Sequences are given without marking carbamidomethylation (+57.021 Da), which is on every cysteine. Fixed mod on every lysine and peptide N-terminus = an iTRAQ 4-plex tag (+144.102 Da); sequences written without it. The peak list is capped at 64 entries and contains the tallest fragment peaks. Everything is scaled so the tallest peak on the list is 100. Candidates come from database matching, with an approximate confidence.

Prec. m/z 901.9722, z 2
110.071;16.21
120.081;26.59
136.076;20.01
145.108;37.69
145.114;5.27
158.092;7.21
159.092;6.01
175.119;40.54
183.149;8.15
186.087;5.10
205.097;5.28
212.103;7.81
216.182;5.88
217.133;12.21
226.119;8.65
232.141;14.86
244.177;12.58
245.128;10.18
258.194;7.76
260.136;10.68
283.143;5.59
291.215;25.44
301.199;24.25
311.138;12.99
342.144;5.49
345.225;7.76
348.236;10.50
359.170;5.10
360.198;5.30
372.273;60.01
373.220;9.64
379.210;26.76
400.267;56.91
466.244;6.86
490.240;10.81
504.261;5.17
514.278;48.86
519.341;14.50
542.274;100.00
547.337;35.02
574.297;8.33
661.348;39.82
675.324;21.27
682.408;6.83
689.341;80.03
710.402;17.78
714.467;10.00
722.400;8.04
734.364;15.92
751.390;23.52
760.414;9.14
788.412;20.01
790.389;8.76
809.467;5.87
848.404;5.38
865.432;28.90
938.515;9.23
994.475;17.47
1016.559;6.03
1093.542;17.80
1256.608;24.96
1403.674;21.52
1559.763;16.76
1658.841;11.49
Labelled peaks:
175.12 y1
360.20 y3
751.39 y6
865.43 y7
994.48 y8
1093.54 y9
1256.61 y10
1403.67 y11
1559.76 y13
244.18 b1
301.20 b2
400.27 b3
547.34 b4
710.40 b5
809.47 b6
938.52 b7
158.09 y1-NH3
490.24 y4-NH3
734.36 y6-NH3
848.40 y7-NH3
216.18 a1
372.27 a3
519.34 a4
682.41 a5
186.09 int(GQ)
205.10 int(FG)
212.10 int(NP)
217.13 int(PF-CO)
245.13 int(PF)
283.14 int(FY-CO)
311.14 int(FY)
359.17 int(NPF)
120.08 immonium F
136.08 immonium Y
145.11 tag ion
Best hit: VGVFYVENPFFGQR (99%)
Modifications: only the fixed ones; Molecular formula: C84[13C]3H123N20[15N]O21; Precursor error: +1.4 ppm; Intensity explained: 54%; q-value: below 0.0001; Organism: Mus musculus; Residues whose order the peaks leave open: P9-F11, G12-Q13

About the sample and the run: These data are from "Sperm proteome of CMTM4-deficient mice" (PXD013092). Origin (species): Mus musculus. Sample conditions: material: sperm; itraq mix: Cmtm4 knockout and wild type. The digesting enzyme was trypsin. Instrument for these spectra: Q Exactive.